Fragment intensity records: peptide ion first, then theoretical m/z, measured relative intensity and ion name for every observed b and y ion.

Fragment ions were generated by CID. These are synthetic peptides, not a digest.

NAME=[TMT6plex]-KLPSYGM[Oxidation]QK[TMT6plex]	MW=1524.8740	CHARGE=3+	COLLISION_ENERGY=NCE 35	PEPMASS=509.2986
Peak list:
188.64  20 [y1++]
252.67  70 [y2++]
284.70  20 [b3++]
326.19  310 [y3++]
328.22  30 [b4++]
354.70  569 [y4++]
358.27  30 [b1]
376.28  769 [y1]
409.75  160 [b5++]
436.23  410 [y5++]
438.26  350 [b6++]
471.35  819 [b2]
479.75  250 [y6++]
504.33  509 [y2]
528.27  999 [y7++]
575.81  789 [b8++]
584.82  40 [y8++]
651.37  120 [y3]
655.43  300 [b4]
708.39  200 [y4]
818.50  260 [b5]
871.45  20 [y5]
875.52  120 [b6]
958.49  20 [y6]
1022.55  20 [b7]
//

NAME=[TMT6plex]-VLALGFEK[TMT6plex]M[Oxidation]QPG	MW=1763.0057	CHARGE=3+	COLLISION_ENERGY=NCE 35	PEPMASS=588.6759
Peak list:
173.09  40 [y2]
403.23  10 [y5++]
442.32  10 [b2]
448.19  20 [y4]
467.75  20 [y6++]
513.36  50 [b3]
541.28  20 [y7++]
569.79  70 [y8++]
626.44  30 [b4]
658.92  180 [b8++]
683.47  40 [b5]
732.44  110 [b9++]
796.47  999 [b10++]
805.44  50 [y5]
830.53  20 [b6]
959.58  10 [b7]
//

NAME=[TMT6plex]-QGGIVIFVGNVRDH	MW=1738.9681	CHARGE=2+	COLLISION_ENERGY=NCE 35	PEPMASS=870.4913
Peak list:
358.23  70 [b1]
398.71  10 [y7++]
415.25  30 [b2]
472.27  100 [b3]
526.27  10 [y4]
528.78  30 [y9++]
578.32  20 [y10++]
585.36  170 [b4]
634.86  20 [y11++]
640.32  20 [y5]
684.42  270 [b5]
691.88  20 [y13++]
697.34  100 [y6]
735.44  200 [b12++]
792.96  999 [b13++]
796.41  90 [y7]
797.51  230 [b6]
943.47  140 [y8]
944.58  160 [b7]
1043.65  100 [b8]
1056.56  110 [y9]
1100.67  20 [b9]
1155.63  110 [y10]
1214.71  30 [b10]
1313.78  20 [b11]
1325.73  30 [y12]
1382.75  100 [y13]
1469.88  10 [b12]
1584.91  90 [b13]
//

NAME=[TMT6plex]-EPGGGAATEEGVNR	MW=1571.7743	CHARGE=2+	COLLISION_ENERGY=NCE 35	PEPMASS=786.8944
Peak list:
359.21  410 [b1]
445.25  180 [y4]
456.27  20 [b2]
513.29  20 [b3]
570.31  20 [b4]
574.29  140 [y5]
607.79  80 [y13++]
627.33  30 [b5]
698.37  40 [b6]
703.34  30 [y6]
769.40  150 [b7]
804.38  60 [y7]
870.45  40 [b8]
875.42  50 [y8]
946.46  20 [y9]
999.49  140 [b9]
1003.48  30 [y10]
1060.50  50 [y11]
1117.52  50 [y12]
1128.54  150 [b10]
1185.56  20 [b11]
1214.58  999 [y13]
1284.63  30 [b12]
1398.67  60 [b13]
//